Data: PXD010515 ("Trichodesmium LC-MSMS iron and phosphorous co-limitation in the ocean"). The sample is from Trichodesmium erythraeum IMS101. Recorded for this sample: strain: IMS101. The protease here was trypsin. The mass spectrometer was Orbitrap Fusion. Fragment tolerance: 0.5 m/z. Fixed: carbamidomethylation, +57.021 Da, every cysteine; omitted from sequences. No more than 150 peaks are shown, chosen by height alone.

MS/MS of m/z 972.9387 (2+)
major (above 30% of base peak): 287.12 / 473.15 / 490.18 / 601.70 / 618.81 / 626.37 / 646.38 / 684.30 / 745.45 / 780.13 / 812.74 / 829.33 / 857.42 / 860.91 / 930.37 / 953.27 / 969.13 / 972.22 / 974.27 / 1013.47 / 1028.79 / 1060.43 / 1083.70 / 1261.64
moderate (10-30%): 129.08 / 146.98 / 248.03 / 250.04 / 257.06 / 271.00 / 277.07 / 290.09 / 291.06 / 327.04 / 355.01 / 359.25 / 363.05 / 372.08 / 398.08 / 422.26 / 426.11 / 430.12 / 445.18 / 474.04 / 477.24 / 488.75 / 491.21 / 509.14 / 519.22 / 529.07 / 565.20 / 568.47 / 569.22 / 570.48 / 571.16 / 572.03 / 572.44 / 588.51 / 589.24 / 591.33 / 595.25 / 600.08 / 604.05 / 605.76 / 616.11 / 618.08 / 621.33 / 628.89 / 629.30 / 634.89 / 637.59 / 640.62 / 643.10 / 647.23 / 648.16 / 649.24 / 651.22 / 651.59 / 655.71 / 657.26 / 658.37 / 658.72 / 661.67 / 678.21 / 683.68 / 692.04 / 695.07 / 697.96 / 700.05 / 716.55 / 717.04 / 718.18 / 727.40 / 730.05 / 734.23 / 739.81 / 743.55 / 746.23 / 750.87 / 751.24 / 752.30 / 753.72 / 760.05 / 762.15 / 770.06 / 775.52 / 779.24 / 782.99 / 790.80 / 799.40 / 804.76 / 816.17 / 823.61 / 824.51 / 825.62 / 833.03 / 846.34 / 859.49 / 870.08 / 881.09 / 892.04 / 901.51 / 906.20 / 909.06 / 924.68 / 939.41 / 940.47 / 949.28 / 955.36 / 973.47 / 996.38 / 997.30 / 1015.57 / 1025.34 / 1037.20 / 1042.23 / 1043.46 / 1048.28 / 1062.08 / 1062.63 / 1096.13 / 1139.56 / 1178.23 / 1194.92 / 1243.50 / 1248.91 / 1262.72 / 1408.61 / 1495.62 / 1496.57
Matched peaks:
248.03  y2 +TK
490.18  y4 +NQ
589.24  y5 +V
646.38  y6 +G
745.45  y7 +V
859.49  y8 +N
1060.43  y10 +SN
1261.64  y12 +SN
1408.61  y13 +F
287.12  b3 +GDN
684.30  b6 +YSF
129.08  y1-H2O
359.25  y3-NH3
629.30  y6-NH3
727.40  y7-H2O
519.22  b5-H2O
955.36  b9-NH3
491.21  y4 13C
647.23  y6 13C
1262.72  y12 13C
Candidate sequences:
* GDNYSFSNSNNVGVNQTK (99%)
Elemental formula: C80H121N25O32
Calculated monoisotopic mass: 1943.8609 Da
Precursor error: +1.0 ppm
Cleavages seen: 10 of 17
Protein: Glycosyl transferase, family 2 (Tery_1492, Q115P5)
Taxon: Trichodesmium erythraeum